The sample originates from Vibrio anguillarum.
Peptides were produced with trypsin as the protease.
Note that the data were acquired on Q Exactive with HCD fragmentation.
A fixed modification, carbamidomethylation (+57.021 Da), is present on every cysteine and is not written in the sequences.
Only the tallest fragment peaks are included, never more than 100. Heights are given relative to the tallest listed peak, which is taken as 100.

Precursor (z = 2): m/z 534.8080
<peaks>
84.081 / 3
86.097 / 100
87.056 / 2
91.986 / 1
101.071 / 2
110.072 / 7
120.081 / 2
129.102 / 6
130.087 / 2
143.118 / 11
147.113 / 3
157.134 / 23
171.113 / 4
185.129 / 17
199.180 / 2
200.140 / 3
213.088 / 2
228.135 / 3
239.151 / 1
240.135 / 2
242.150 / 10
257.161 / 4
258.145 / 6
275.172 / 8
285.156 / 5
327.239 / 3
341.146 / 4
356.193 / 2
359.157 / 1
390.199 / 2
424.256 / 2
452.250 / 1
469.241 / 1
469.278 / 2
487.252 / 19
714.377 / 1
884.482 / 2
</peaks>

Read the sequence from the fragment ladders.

The precursor m/z of 534.8080 at charge 2+ translates to a neutral mass of 1067.601 Da.

y-ion ladder, read starting at the C-terminus, from H2O plus a proton (19.018):
y1 147.113: +128.095 = K
y2 275.172: +128.059 = Q
y3 390.199: +115.027 = D
y4 487.252: +97.053 = P
y6 714.377: +227.125 = a gap that may be A + R, or L/I + N, or Q + V (this step gives no order)
y8 884.482: +170.105 = a gap that may be A + V, or G + L/I (this step gives no order)
Spacing between the final y ion and MH+: 184.13 = a gap that may be A + L/I (this step gives no order)

b series, N-terminal end first, starting from the mass of a proton (1.007):
b2 185.129: +184.122 = a gap that may be A + L/I (this step gives no order)
b3 242.150: +57.021 = G
b5 469.278: +227.128 = a gap that may be A + R, or L/I + N, or Q + V (this step gives no order)

Between the cleavages of b 242.150 and y 714.377, by the precursor mass: 113.09 = L/I
Between the cleavages of b 469.278 and y 714.377, by the precursor mass: 114.04 = N
Between the cleavages of b 469.278 and y 487.252, by the precursor mass: 113.09 = L/I

So far the sequence reads <gap 184.122>GLNLPDQK, with masses in place of the unread parts. I and L are not distinguished.

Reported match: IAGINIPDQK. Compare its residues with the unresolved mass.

184.122 Da is IA, whose residues add up to 184.121.
Peptide mass: 1067.598 Da (calculated).

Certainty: 99%
Explained peaks: y1 (147.113), y2 (275.172), y3 (390.199), y4 (487.252), y6 (714.377), y8 (884.482), b2 (185.129), b3 (242.150), b5 (469.278), y1-H2O (129.102), y1-NH3 (130.087), y2-H2O (257.161), y2-NH3 (258.145), y4-H2O (469.241), b5-NH3 (452.250), a2 (157.134), int(GI-CO) (143.118), int(GI) (171.113), int(IN-CO) (200.140), int(PD) (213.088), int(IN) (228.135), int(GIN) (285.156), int(PDQ) (341.146), int(AGIN) (356.193), imm(K-NH3) (84.081), imm(L/I) (86.097), imm(N) (87.056), imm(Q) (101.071)